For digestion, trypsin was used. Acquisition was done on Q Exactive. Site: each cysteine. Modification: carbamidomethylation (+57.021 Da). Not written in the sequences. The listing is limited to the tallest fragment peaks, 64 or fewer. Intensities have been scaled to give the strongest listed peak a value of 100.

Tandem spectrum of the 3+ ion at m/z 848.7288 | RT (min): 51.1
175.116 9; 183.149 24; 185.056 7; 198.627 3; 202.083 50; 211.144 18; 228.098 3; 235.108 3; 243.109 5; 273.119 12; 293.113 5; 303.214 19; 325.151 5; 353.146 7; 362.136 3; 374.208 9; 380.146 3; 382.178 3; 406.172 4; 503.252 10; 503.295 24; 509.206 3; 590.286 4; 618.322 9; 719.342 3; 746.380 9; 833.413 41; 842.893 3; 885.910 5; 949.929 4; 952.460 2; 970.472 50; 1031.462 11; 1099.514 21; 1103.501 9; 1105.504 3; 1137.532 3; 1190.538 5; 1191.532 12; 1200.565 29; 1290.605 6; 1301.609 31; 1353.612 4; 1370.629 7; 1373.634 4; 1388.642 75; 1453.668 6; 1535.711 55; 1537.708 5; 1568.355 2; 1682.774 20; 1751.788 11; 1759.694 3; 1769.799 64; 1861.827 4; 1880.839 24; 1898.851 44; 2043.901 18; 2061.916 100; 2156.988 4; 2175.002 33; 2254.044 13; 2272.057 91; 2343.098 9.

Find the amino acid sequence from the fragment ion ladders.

The 3+ precursor ion, m/z 848.7288, has neutral mass 2543.165 Da.

Start at 19.018 (water plus a proton) and follow the y series from the C-terminus:
y1 175.116: +156.098 = R
y2 303.214: +128.098 = K
y4 503.295: +200.081 = a gap that could be A + E
y5 618.322: +115.027 = D
y6 746.380: +128.058 = Q
y7 833.413: +87.033 = S
y8 970.472: +137.059 = H
y9 1099.514: +129.042 = E
y10 1200.565: +101.051 = T
y11 1301.609: +101.044 = T
y12 1388.642: +87.033 = S
y13 1535.711: +147.069 = F
y14 1682.774: +147.063 = F
y15 1769.799: +87.025 = S
y16 1898.851: +129.052 = E
y17 2061.916: +163.065 = Y
y18 2175.002: +113.086 = L/I
y19 2272.057: +97.055 = P
y20 2343.098: +71.041 = A
Delta mass, final y ion to intact peptide (MH+): 201.07 = a gap that could be N + S

b series | from N-terminus | start H+ (1.007):
b2 202.083: +201.076 = a gap that could be N + S
b3 273.119: +71.036 = A

These steps get as far as [201.076]APLYESFFSTTEHSQD[200.081]KR, leaving the gaps open. L = Leu or Ile.

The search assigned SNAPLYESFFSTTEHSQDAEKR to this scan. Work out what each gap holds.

SN weighs 201.075, for the gap of 201.076.
AE weighs 200.080, for the gap of 200.081.
Total: 2543.156 Da calculated, 2543.165 Da from the precursor.

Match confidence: secure, 99%
Assigned peaks:
m/z 175.116: y1
m/z 303.214: y2
m/z 503.295: y4
m/z 618.322: y5
m/z 746.380: y6
m/z 833.413: y7
m/z 970.472: y8
m/z 1099.514: y9
m/z 1200.565: y10
m/z 1301.609: y11
m/z 1388.642: y12
m/z 1535.711: y13
m/z 1682.774: y14
m/z 1769.799: y15
m/z 1898.851: y16
m/z 949.929: y16^2
m/z 2061.916: y17
m/z 1031.462: y17^2
m/z 2175.002: y18
m/z 2272.057: y19
m/z 2343.098: y20
m/z 202.083: b2
m/z 273.119: b3
m/z 952.460: y8-H2O
m/z 1370.629: y12-H2O
m/z 1751.788: y15-H2O
m/z 1880.839: y16-H2O
m/z 2043.901: y17-H2O
m/z 2156.988: y18-H2O
m/z 2254.044: y19-H2O
m/z 185.056: b2-NH3
m/z 353.146: b4-NH3
m/z 183.149: int. PL-CO
m/z 211.144: int. PL
m/z 235.108: int. SF
m/z 293.113: int. YE
m/z 362.136: int. YES-H2O
m/z 374.208: int. PLY
m/z 380.146: int. YES
m/z 382.178: int. SFF
m/z 503.252: int. PLYE
m/z 590.286: int. PLYES